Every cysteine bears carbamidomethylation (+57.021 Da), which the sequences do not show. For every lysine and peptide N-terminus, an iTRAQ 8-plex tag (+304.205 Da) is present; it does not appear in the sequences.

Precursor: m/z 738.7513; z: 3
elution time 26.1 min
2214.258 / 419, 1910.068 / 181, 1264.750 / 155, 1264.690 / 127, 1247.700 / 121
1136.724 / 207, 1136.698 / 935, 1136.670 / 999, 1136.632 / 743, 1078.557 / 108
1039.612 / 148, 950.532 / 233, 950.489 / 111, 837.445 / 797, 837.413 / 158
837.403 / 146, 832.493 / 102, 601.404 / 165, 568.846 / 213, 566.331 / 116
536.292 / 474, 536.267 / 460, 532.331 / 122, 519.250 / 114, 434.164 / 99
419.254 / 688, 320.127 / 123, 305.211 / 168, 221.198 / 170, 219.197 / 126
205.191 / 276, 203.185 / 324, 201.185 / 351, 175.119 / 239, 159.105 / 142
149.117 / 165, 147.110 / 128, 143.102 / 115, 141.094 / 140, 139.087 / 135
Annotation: 175.12 is y(1), 536.29 is y(4), 1039.61 is y(6), 1136.67 is y(7), 568.85 is y(7)++, 1264.75 is y(8), 419.25 is b(1), 566.33 is b(2), 837.45 is b(5), 950.53 is b(6), 519.25 is y(4)-NH3, 1247.70 is y(8)-NH3, 2214.26 is parent, 320.13 is FGD internal, 601.40 is PAK internal
Candidate peptides:
- NFGDVLQPAKPTYR (0.99)
PTMs: only the fixed ones | Chemical formula: C87[13C]14H160N26[15N]2O27 | Calculated monoisotopic mass: 2213.2418 Da | Share of listed intensity explained: 47% | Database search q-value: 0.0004 | Stretches of unproven order: G3-V5, A9-K10, P11-Y13

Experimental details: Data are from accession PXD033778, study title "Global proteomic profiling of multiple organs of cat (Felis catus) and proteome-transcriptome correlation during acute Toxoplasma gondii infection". Sample origin: Felis catus. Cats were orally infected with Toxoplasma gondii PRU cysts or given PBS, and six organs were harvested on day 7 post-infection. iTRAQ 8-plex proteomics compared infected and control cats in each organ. Sample details: time: 7 days post-infection. Enzyme: trypsin. Instrument for these spectra: TripleTOF 5600.